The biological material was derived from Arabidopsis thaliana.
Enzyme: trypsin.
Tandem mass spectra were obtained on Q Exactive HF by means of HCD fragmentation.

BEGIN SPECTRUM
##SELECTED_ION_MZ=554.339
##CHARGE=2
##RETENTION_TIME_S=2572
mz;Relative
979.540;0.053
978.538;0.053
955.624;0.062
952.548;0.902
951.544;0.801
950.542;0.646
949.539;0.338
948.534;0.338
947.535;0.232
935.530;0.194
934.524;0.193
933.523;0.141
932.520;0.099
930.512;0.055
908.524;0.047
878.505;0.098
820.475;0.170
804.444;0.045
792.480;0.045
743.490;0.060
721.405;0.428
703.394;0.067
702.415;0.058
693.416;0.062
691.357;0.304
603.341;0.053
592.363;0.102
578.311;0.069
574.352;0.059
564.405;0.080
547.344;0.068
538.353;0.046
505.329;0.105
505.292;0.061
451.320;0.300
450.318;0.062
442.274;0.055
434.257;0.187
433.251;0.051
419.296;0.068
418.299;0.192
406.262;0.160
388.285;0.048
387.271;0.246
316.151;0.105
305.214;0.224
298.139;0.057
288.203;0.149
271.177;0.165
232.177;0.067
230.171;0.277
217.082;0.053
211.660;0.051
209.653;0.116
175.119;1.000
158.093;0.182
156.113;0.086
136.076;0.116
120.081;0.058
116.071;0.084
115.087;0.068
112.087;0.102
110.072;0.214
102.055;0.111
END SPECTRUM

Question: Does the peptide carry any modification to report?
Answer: Yep: a TMTpro tag on the N-terminus.

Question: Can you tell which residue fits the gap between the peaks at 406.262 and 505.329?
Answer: Spacing 99.067 -> valine (V), residue mass 99.068.

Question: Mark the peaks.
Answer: 175.119 (y1), 288.203 (y2), 387.271 (y3), 603.341 (y5), 702.415 (y6), 406.262 (b1), 505.329 (b2), 592.363 (b3), 721.405 (b4), 820.475 (b5), 158.093 (y1-NH3), 271.177 (y2-NH3), 574.352 (b3-H2O), 703.394 (b4-H2O), 792.480 (a5), 298.139 (internal VSE-H2O), 316.151 (internal VSE), 102.055 (E immonium), 112.087 (R-NH3 immonium), 305.214 (whole tag)

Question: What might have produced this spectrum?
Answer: [+304.2071]-TVSEVLR
ID confidence: 0.99

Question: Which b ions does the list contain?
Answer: b1, b2, b3, b4 and b5.

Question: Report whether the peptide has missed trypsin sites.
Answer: No missed sites.

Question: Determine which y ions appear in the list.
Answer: y1, y2, y3, y5 and y6.

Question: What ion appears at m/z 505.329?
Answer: The ion b2 gives the peak at m/z 505.329; it corresponds to the first 2 residues (TV), charge 1+.